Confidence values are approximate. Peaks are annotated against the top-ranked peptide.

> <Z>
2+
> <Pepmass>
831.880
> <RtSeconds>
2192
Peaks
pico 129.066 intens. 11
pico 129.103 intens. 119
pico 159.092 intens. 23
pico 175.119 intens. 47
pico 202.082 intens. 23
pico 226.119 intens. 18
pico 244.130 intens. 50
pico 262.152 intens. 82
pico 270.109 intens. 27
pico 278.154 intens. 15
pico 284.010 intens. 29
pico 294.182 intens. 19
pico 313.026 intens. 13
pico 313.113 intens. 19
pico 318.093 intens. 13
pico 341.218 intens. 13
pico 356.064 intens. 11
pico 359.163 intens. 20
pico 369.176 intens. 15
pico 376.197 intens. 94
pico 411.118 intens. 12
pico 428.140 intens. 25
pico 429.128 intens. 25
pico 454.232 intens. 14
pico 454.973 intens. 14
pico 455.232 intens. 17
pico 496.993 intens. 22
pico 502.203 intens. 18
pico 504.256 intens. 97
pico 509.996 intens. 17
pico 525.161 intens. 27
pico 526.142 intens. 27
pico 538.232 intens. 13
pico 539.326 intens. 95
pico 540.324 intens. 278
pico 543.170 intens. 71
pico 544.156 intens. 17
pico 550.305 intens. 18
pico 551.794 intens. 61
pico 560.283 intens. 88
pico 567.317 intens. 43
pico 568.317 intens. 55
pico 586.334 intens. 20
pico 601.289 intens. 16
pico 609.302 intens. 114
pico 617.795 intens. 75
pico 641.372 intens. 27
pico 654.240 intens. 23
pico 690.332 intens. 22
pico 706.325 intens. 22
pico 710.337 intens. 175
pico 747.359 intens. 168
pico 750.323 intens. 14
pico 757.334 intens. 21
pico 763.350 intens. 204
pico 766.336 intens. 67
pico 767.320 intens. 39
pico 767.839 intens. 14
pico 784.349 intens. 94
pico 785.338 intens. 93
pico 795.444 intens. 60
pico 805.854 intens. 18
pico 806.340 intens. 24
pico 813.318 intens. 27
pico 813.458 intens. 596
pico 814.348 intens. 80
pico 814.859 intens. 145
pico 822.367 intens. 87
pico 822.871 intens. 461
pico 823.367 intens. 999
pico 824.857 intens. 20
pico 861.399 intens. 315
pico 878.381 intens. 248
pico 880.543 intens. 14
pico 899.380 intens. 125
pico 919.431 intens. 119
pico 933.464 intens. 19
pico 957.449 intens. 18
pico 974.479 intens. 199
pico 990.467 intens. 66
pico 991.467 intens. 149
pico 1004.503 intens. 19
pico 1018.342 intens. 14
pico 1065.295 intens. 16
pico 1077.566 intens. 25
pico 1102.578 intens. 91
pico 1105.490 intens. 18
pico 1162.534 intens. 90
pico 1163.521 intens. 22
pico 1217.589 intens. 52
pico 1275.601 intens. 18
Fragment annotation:
immonium W: 159.092
y1: 175.119
internal NS: 202.082
internal DK: 244.130
y2: 262.152
b3-H2O: 313.113
internal N[+0.9840]SD: 318.093
y3-NH3: 359.163
y3: 376.197
b4-H2O: 428.140
b4-NH3: 429.128
y4: 504.256
b5-H2O: 543.170
b5-NH3: 544.156
y9²⁺: 551.794
y10²⁺: 609.302
y5: 690.332
y12²⁺: 710.337
y6: 747.359
y13²⁺: 767.839
b7-H2O: 784.349
b7-NH3: 785.338
parent-H2O²⁺: 822.871
parent-NH3²⁺: 823.367
y7: 861.399
b8-NH3: 899.380
y8-NH3: 957.449
y8: 974.479
y9: 1102.578
y10: 1217.589
Top candidate: QN[+0.9840]SDDKLNGWQNSR
ID confidence: secure, 98%
Alternative assignments: none found
Modified residues: deamidation on N2 | Intensity explained: 51% | Cleavages seen: 12 of 13 | Observed mass: 1661.745 Da | Residues whose order the peaks leave open: S3-D4

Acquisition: Species: Homo sapiens. The enzyme used for digestion was trypsin. How were the ions fragmented? By HCD.